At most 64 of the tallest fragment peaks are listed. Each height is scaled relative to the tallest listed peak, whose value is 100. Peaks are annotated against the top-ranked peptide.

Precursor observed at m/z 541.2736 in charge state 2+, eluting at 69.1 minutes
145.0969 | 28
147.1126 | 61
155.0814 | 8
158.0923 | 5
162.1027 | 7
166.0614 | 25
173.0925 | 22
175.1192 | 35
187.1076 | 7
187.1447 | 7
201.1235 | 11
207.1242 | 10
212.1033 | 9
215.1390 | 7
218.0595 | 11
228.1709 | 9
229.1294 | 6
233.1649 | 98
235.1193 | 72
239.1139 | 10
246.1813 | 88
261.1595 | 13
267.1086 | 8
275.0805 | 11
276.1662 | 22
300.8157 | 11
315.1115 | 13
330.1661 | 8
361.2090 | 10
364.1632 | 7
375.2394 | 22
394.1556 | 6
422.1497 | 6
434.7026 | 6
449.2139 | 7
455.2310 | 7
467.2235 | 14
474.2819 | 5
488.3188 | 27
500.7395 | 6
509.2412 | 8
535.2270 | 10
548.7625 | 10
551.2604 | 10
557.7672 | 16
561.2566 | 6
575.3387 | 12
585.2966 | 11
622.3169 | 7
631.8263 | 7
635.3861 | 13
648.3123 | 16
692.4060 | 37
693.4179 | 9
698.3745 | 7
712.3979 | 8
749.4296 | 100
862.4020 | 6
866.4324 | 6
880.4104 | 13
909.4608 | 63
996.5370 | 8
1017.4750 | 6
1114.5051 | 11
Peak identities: 175.1192: y1; 276.1662: y2; 375.2394: y3; 488.3188: y4; 635.3861: y5; 692.4060: y6; 749.4296: y7; 909.4608: y8; 455.2310: y8++; 173.0925: b2; 158.0923: y1-NH3; 155.0814: b2-H2O; 315.1115: b3-H2O; 145.0969: a2; 275.0805: int. C[Carbamidomethyl]GG; 422.1497: int. C[Carbamidomethyl]GGF
What it could be:
1) ATC[Carbamidomethyl]GGFLVTR (prob. 90%)
Mods: carbamidomethylation on C3
Elemental formula: C46H76N14O14S
Bond coverage: 8 of 9
Organism: Rattus norvegicus
Measured neutral mass: 1080.533 Da
Order taken from the database: A1-T2

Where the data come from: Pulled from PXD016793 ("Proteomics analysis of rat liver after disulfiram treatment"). The sample was sourced from Rattus norvegicus. Sample details: strain: Sprague-Dawley; material: liver; treatment: disulfiram; dose: 100 mg/kg body weight; medium: standard diet; time: 12 weeks. enzyme=trypsin. Fragment spectra were generated by HCD and measured on Q Exactive.